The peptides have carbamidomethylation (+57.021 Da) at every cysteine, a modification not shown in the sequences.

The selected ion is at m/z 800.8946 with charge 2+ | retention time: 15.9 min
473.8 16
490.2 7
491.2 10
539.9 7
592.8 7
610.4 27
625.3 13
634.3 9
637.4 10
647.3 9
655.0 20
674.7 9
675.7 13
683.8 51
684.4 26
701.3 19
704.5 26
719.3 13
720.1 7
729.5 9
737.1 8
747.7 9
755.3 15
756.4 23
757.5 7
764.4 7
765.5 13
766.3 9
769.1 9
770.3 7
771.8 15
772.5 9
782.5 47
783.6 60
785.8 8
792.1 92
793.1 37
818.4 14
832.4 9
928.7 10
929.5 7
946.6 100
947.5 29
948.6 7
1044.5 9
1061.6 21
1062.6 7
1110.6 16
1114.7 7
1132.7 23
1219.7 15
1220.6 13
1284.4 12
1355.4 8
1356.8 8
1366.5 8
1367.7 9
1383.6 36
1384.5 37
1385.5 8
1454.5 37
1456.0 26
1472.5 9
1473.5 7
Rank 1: YAFSADNQGRSSVAK
Confidence: 99%
Modifications: none | Elemental formula: C68H105N21O24 | Backbone bonds with an ion: 10 of 14 | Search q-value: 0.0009 | Protein's organism: Lactiplantibacillus plantarum | Order taken from the database: Y1-A2, S11-V13, A14-K15
Peak labels: y(9)^2 473.8, y(5) 491.2, y(12)^2 610.4, b(6)-18 637.4, y(6) 647.3, y(13)^2 683.8, y(7) 704.5, precursor-18^2 792.1, y(8) 832.4, y(9) 946.6, y(9) 13C 947.5, y(10) 1061.6, y(10) 13C 1062.6, b(10) 1110.6, y(11)-18 1114.7, y(11) 1132.7, y(12) 1219.7, y(12) 13C 1220.6, b(13) 1383.6, b(13) 13C 1384.5

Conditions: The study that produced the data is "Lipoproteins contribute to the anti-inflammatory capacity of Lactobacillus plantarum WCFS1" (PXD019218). The biological source of the sample is Lactiplantibacillus plantarum WCFS1. The sample: strain: WCFS1; material: culture supernatant proteins; medium: chemically defined medium; extract: TCA precipitation, SDS-PAGE gel slices; genotype: lgt deletion mutant; fraction: gel slice 5. Enzyme: trypsin. Run on LTQ Orbitrap, fragmented with CID. Fragment m/z values are accurate only to about 0.5.